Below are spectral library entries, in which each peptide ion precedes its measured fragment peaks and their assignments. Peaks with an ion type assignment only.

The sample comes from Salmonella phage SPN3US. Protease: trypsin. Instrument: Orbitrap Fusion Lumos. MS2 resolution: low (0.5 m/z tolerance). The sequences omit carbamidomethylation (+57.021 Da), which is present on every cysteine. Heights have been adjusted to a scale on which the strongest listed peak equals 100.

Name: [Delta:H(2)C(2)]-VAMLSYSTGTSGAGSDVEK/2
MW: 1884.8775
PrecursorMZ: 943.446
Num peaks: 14
129.22 17 y1-H2O
147.16 16 y1
169.24 26 a2
197.16 100 b2
328.24 79 b3
441.27 28 b4
510.37 38 b5-H2O
634.39 16 y6
762.43 13 y8
849.53 17 y9
934.67 18 prec-H2O++
1007.49 20 y11
1108.68 14 y12
1195.61 16 y13
Probability correct: 85%